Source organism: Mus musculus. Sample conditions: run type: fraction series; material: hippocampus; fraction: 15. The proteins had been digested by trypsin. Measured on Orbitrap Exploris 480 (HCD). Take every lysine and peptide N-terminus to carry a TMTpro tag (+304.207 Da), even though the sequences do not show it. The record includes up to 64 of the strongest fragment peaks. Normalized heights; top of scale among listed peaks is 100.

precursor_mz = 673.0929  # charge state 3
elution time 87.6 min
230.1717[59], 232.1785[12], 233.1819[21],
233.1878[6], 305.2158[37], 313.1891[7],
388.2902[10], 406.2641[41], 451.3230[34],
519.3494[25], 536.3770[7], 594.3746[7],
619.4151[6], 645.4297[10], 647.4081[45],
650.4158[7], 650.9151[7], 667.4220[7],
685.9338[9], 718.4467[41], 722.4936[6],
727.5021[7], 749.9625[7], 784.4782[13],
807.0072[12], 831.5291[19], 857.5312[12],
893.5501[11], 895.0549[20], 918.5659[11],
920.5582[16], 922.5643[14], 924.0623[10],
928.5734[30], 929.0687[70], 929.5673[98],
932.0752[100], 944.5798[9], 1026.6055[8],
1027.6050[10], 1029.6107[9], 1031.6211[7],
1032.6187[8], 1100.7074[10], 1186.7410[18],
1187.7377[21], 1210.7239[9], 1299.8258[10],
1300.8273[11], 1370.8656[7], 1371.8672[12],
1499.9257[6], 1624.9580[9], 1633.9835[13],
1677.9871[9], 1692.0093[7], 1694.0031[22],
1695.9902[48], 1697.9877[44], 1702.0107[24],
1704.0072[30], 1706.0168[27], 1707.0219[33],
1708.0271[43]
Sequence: TLQALSSEKK - high, 99%
PTMs: only the fixed ones; Elemental formula: C71[13C]21H160N16[15N]6O26; Precursor error: +8.3 ppm; Organism: Mus musculus; Observed mass: 2016.257 Da; Order not shown by the fragments: S7-K9
Assignments: 451.3230 [y(1) +K], 1186.7410 [y(5)], 1299.8258 [y(6) +L], 650.4158 [y(6)++], 1370.8656 [y(7) +A], 685.9338 [y(7)++], 749.9625 [y(8)++ +Q], 406.2641 [b(1) +T], 519.3494 [b(2) +L], 647.4081 [b(3) +Q], 718.4467 [b(4) +A], 831.5291 [b(5) +L], 918.5659 [b(6) +S], 619.4151 [a(3)], 667.4220 [precursor-NH3+++], 313.1891 [int LQA], 305.2158 [whole tag], 650.9151 [y(6)++ M+1], 1187.7377 [y(5) M+1], 1300.8273 [y(6) M+1]